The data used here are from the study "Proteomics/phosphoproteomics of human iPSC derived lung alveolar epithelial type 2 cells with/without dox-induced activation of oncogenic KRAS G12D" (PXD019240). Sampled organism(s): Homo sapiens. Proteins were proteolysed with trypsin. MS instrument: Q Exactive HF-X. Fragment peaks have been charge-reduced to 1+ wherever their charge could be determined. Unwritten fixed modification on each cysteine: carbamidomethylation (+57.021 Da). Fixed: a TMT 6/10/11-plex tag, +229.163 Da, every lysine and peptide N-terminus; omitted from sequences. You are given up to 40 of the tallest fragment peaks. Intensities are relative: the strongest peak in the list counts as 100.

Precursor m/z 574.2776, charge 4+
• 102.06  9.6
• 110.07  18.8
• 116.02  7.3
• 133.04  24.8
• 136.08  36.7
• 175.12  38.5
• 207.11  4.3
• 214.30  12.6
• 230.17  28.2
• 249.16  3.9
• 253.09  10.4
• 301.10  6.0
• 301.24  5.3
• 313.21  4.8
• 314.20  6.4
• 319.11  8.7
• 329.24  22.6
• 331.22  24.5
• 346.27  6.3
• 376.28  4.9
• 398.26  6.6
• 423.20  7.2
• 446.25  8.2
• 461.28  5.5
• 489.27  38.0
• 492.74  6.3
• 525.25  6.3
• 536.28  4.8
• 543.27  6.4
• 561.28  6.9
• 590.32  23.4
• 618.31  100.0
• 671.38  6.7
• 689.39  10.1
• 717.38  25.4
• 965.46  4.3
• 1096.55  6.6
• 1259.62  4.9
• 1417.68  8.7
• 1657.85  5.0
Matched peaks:
y1 175.12
y2 331.22
y3 446.25
y4 561.28
y9 1096.55
y10 1259.62
y12 1417.68
b1 329.24
b2 489.27
b3 618.31
b4 717.38
y2-H2O 313.21
y2-NH3 314.20
y4-H2O 543.27
y8-H2O 965.46
a1 301.24
a2 461.28
a3 590.32
a4 689.39
int. HD 253.09
int. CSA-H2O 301.10
int. CSA 319.11
int. GLHD 423.20
immonium E 102.06
immonium H 110.07
immonium C(cam) 133.04
immonium Y 136.08
whole tag 230.17
Sequences that fit:
1. VCEVCSAYLGLHDN[+0.9840]DRR [very likely, 95%]
PTMs: deamidation on N14
Theoretical neutral mass: 2293.0782 Da
Error: +1.3 ppm
Bond coverage: 11 of 16
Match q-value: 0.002
Measured neutral mass: 2293.081 Da
Stretches of unproven order: S6-A7, L9-D13